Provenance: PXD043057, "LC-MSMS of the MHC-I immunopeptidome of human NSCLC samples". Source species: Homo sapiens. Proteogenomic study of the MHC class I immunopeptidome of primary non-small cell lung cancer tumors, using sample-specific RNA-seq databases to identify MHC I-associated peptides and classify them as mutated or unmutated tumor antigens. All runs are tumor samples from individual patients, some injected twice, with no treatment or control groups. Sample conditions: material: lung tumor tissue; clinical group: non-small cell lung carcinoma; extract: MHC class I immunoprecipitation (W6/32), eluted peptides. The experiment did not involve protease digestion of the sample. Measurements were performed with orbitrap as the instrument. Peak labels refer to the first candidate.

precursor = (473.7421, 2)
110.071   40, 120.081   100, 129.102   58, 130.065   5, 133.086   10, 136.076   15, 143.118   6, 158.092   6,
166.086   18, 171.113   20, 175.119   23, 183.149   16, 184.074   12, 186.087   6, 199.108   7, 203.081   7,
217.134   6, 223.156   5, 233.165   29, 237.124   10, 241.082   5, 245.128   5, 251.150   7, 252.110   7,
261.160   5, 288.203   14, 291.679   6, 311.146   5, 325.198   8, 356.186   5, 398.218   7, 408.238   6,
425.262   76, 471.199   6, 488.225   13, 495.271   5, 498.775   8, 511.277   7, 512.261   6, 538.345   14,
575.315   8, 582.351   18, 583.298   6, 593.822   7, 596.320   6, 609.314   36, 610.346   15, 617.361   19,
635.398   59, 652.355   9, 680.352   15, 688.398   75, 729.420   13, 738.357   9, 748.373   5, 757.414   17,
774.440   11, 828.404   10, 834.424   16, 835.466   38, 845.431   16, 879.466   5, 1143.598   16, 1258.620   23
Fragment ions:
* 110.071 = imm H
* 120.081 = imm F
* 166.086 = y1
* 171.113 = a2
* 199.108 = b2
* 237.124 = y2
* 398.218 = int FIH
* 471.199 = y4-NH3
* 488.225 = y4
* 495.271 = int PFIH
* 512.261 = int FIHN
* 596.320 = b5
* 609.314 = int PFIHN
* 680.352 = int PFIHNA
* 748.373 = y6
* 828.404 = y7-NH3
* 845.431 = y7
First choice: TPFIHNAF
Confidence in the match: firm
Formula: C46H63N11O11
Calculated monoisotopic mass: 945.4709 Da
Cleavages seen: 6 of 7
Protein: DNA ligase 4 (LIG4, P49917)
Residues: 312-319
Species: Homo sapiens
Precursor neutral mass: 945.470 Da
Stretches of unproven order: F3-I4